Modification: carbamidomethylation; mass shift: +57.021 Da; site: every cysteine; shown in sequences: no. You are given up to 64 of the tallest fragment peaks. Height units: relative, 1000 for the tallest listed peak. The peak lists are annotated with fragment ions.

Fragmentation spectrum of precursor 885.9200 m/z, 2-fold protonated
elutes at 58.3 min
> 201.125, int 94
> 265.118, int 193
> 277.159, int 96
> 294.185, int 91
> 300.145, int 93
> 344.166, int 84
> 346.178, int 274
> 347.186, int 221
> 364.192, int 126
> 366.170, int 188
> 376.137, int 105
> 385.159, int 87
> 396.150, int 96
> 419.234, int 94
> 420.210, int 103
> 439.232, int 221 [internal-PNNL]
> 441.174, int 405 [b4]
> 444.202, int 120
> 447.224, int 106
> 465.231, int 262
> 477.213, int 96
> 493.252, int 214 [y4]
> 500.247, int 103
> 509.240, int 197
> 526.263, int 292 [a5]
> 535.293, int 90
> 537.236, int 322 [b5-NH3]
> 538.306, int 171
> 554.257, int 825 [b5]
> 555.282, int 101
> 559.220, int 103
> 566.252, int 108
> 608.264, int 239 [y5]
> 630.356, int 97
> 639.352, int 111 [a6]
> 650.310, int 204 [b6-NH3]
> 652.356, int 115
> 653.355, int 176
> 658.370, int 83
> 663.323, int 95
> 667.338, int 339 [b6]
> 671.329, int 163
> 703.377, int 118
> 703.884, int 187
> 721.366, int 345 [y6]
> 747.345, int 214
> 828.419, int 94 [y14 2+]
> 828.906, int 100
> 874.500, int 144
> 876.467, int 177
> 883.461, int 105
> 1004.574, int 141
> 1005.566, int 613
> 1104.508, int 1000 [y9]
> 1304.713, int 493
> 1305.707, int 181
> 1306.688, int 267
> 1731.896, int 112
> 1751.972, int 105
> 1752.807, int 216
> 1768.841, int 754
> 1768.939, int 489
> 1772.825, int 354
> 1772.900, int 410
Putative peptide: DPNNLIGYYIDSCVK 99%
Formula: C78H119N19O26S
Theoretical neutral mass: 1769.8294 Da
Precursor error: -2.3 ppm
Intensity explained: 33%
Bonds covered: 7 of 14
Observed mass: 1769.825 Da
Order not shown by the fragments: P2-N4, G7-Y9, S12-K15

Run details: Conditions of this sample: extract: PBS wash with protease inhibitors. Cleaved with trypsin. These spectra were measured on timsTOF Pro.